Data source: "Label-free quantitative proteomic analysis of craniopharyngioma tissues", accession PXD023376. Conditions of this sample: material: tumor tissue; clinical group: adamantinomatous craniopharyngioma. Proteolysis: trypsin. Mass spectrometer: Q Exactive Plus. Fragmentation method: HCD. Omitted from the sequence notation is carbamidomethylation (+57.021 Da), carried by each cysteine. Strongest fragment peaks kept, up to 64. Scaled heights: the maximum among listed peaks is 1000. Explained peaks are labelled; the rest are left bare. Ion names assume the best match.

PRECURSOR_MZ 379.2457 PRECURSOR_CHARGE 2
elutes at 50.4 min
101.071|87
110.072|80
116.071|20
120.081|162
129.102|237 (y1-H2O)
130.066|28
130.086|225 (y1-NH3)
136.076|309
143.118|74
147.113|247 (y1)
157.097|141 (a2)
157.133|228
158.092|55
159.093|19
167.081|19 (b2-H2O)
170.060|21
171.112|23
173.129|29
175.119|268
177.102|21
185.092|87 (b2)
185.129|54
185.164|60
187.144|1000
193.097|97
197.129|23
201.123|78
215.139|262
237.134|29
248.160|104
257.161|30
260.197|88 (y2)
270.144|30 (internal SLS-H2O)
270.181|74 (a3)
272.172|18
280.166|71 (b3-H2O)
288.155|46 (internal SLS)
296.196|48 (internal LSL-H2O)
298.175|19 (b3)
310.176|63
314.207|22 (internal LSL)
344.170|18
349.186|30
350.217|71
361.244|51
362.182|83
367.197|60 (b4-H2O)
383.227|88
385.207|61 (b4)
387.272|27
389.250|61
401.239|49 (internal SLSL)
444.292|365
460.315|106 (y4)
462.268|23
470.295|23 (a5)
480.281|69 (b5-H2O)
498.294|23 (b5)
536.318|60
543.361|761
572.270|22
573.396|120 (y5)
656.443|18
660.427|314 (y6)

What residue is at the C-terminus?
It is lysine (K).

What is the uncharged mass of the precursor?
Applying (m/z − 1.00728) × 2 yields 756.477 Da.

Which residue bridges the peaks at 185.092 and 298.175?
Peak-to-peak difference 113.083; matches leucine or isoleucine (L/I), residue mass 113.084.

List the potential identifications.
- PSLSLIK 0.99